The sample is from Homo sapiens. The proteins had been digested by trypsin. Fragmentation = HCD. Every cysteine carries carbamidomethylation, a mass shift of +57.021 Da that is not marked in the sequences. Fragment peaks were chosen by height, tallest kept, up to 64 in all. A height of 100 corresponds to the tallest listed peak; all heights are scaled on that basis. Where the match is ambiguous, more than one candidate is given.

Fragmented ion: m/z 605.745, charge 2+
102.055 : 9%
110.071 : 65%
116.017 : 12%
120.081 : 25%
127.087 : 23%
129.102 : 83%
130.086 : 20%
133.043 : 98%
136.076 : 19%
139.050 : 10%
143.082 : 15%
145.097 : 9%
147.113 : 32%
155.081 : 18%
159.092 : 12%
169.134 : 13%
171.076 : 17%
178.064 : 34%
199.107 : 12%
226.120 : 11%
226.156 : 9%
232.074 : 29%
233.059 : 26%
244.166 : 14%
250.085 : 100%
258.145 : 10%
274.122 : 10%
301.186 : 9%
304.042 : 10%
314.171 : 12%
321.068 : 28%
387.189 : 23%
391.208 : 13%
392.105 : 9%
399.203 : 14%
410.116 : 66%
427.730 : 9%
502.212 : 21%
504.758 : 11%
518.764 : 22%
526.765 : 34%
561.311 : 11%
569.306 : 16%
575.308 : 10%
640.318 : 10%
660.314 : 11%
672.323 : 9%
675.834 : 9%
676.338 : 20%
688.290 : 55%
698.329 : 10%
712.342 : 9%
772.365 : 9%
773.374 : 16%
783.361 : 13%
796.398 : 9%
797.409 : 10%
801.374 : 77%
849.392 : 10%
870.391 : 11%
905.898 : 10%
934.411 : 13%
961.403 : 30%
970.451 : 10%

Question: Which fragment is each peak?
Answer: 250.09 = y2 +CA; 410.12 = y3 +C; 258.15 = b2 +KE; 387.19 = b3 +E; 502.21 = b4 +D; 688.29 = b5 +W; 801.37 = b6 +I; 961.40 = b7 +C; 232.07 = y2-H2O; 392.11 = y3-H2O; 783.36 = b6-H2O; 102.06 = imm. E; 133.04 = imm. C(cam); 159.09 = imm. W

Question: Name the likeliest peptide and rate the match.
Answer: KEEDWICCA
Estimated confidence: very high, 99%

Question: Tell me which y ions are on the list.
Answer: y2 and y3.